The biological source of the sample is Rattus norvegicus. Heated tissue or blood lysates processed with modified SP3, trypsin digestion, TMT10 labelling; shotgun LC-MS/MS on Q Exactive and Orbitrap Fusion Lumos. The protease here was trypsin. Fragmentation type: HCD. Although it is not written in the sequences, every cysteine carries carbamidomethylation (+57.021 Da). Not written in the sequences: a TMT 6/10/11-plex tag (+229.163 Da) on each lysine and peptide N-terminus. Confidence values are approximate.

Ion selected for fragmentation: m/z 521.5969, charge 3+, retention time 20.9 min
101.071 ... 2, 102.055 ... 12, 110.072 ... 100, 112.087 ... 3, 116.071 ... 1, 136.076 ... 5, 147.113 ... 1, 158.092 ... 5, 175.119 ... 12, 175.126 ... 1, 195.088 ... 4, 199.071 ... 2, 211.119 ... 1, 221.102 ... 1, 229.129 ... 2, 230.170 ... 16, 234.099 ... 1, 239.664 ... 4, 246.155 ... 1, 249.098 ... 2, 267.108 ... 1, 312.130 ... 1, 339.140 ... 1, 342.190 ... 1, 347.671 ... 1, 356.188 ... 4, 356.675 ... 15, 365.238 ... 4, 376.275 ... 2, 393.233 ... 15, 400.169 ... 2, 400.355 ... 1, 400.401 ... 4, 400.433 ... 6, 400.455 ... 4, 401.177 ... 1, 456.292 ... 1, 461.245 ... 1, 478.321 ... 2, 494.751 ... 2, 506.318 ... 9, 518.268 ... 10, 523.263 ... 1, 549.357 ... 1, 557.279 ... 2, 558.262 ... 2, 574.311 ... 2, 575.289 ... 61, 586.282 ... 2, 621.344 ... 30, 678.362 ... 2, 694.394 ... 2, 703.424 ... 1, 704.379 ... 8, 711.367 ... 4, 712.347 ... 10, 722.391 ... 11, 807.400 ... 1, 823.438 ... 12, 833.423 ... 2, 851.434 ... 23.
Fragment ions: 101.071: immonium Q, 102.055: immonium E, 110.072: immonium H, 112.087: immonium R-17, 136.076: immonium Y, 158.092: y1-17, 175.119: y1, 195.088: internal HG, 229.129: y2-17, 230.170: tag ion, 246.155: y2, 249.098: internal EH-18, 267.108: internal EH, 339.140: internal HGGS, 347.671: y7-18^2, 356.675: y7^2, 365.238: a1, 393.233: b1, 461.245: y4, 478.321: a2, 494.751: b6^2, 506.318: b2, 518.268: y5, 523.263: b7^2, 557.279: y6-18, 558.262: y6-17, 575.289: y6, 586.282: b9-18^2, 621.344: b3, 694.394: a4, 704.379: b4-18, 712.347: y7, 722.391: b4, 823.438: a5, 833.423: b5-18, 851.434: b5
Candidate sequences:
- YIDTEHGGSQAR [high]
Mods: only the fixed ones
Monoisotopic mass: 1561.7688 Da
Mass error: +0.1 ppm
Bonds covered: 10 of 11
Organism: Rattus norvegicus
Neutral mass: 1561.769 Da
Order taken from the database: S9-Q10